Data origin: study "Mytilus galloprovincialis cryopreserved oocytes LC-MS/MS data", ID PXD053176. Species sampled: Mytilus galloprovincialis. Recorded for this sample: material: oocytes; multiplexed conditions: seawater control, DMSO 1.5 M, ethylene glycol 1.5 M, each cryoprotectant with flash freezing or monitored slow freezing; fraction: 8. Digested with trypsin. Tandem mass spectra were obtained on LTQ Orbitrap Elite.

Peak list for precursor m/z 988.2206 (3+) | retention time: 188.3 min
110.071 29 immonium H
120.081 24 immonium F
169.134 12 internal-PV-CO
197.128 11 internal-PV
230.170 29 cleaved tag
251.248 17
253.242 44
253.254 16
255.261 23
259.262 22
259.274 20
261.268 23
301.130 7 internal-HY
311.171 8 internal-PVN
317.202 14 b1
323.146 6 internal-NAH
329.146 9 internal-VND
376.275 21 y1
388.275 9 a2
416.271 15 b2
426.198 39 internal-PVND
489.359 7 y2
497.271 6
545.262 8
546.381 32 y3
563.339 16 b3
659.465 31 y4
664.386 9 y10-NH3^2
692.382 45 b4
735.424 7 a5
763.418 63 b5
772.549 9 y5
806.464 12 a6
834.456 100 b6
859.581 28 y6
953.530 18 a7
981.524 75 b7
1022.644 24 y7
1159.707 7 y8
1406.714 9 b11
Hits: {"[TMT6plex]-SVFEAAFPVNDVINAHYSILGLK[TMT6plex]": "99%"}
PTMs: a TMT 6/10/11-plex tag on the N-terminus and a TMT 6/10/11-plex tag on K23
Molecular formula: C133[13C]8H218N30[15N]2O37
Theoretical neutral mass: 2961.6370 Da
Precursor mass error: +1.0 ppm
Matched intensity: 80%
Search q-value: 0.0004
Protein: Dolichyl-diphosphooligosaccharide--protein glycosyltransferase subunit 2 (MGAL_10B046486, A0A8B6DX16)
Position in protein: 36-58
Species: Mytilus galloprovincialis
Measured neutral mass: 2961.640 Da